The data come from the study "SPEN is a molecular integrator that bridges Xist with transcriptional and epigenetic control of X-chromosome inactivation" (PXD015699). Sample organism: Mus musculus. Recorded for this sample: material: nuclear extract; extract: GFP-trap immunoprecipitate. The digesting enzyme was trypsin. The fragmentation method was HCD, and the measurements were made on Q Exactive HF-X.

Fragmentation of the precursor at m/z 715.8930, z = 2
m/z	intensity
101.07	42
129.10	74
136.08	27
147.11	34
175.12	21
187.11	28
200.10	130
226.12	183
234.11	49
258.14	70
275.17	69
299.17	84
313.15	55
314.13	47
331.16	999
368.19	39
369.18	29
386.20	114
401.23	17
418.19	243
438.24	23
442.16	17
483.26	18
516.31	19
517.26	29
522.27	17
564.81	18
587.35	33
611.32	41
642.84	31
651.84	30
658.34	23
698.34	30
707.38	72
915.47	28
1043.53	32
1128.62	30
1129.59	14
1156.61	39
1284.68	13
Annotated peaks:
  101.07 Imm-Q
  129.10 y1-H2O
  147.11 y1
  258.14 y2-NH3
  275.17 y2
  401.23 b3
  516.31 y4
  522.27 b8++
  642.84 b10++
  658.34 b5
  707.38 precursor-NH3++
  915.47 b7
  1043.53 b8
  1128.62 a9
  1156.61 b9
  1284.68 b10
Top candidate: MLREQKEQLQK
Est. probability: 99%
Mods: none; Mass error: +0.2 ppm; Cleavages seen: 6 of 10; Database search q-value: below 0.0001; From protein: YLP motif-containing protein 1 (Ylpm1, D3YWX2); Protein positions: 1460-1470; Organism: Mus musculus